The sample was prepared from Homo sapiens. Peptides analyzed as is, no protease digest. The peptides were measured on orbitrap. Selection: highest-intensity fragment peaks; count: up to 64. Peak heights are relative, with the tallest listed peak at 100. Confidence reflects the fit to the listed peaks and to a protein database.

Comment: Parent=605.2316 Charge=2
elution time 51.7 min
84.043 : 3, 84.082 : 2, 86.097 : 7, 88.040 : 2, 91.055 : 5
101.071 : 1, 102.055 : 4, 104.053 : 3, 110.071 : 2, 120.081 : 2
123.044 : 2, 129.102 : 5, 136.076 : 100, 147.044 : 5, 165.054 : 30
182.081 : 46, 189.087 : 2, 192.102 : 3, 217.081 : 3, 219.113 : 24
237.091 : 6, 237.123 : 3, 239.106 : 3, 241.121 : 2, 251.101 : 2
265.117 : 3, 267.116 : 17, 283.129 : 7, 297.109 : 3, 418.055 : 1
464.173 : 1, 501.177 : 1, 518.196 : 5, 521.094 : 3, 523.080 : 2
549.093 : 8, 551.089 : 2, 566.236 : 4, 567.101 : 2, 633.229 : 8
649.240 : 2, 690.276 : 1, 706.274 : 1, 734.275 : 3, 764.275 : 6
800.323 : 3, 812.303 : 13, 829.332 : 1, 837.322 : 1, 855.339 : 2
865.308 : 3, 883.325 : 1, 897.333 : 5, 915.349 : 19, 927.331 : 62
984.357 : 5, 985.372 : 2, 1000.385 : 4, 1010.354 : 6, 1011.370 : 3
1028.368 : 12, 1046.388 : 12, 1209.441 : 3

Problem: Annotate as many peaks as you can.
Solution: imm. D = 88.040, imm. M = 104.053, imm. Y = 136.076, y1 = 182.081, DT-CO internal = 189.087, DT internal = 217.081, y2-H2O = 265.117, a2 = 267.116, y2 = 283.129, b7++ = 464.173, b4 = 566.236, y6 = 800.323, b6 = 812.303, y7-H2O = 897.333, y7 = 915.349, b7 = 927.331, a8 = 1000.385, b8 = 1028.368, y8 = 1046.388

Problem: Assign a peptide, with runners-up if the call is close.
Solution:
- YMDRMDDTY - 99%

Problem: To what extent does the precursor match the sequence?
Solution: A theoretical m/z of 605.2312 puts the error at +0.7 ppm.